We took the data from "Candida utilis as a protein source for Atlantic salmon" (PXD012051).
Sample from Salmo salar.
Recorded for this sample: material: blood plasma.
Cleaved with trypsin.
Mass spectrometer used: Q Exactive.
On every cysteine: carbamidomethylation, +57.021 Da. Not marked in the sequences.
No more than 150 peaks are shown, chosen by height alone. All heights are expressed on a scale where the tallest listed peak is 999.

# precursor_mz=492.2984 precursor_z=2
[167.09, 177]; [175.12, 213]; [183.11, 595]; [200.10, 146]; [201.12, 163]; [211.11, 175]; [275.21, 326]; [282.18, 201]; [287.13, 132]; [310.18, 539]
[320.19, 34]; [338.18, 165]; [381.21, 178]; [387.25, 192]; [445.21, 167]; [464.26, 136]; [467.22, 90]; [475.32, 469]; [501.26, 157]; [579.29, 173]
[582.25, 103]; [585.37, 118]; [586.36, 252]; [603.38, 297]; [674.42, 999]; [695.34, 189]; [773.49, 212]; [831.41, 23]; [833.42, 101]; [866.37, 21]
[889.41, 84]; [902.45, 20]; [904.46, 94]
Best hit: (pyro)-QVVAQSLKK, probability 0.99
Molecular formula: C44H78N12O13; Backbone bonds with an ion: 5 of 8; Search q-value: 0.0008; Observed mass: 982.582 Da; Order not fixed by the main ion series: Q1-V2, S6-L7
Fragment assignments: a2 183.11; internal-AQ 200.10; internal-SL 201.12; b2 211.11; y2 275.21; a3 282.18; internal-AQS 287.13; b3 310.18; b4 381.21; y7 2+ 387.25; y4 475.32; y5-H2O 585.37; y5-NH3 586.36; y5 603.38; y6 674.42; y7 773.49